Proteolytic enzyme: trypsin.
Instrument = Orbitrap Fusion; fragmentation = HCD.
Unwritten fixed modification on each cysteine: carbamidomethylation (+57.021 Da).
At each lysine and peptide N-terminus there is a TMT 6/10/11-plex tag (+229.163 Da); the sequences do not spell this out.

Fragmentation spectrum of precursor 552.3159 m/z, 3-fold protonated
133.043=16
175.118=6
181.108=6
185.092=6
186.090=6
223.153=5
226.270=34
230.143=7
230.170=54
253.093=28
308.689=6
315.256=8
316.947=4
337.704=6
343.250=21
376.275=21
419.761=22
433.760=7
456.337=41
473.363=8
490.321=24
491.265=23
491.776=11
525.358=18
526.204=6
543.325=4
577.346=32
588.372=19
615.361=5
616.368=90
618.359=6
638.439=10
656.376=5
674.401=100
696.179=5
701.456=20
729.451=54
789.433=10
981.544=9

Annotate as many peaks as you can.
y1 (376.275), y2 (490.321), y3 (577.346), y4 (674.401), y4^2 (337.704), y5 (789.433), b1 (343.250), b2 (456.337), b3 (616.368), b4 (729.451), b5^2 (433.760), b6 (981.544), b6^2 (491.265), a1 (315.256), a3 (588.372), a4 (701.456), PS internal (185.092), HD internal (253.093), CLHD internal (526.204), immonium C(cam) (133.043), intact tag (230.170)

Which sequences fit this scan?
1. LLCLHDPSNK, 99%

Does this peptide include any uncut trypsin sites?
No missed sites.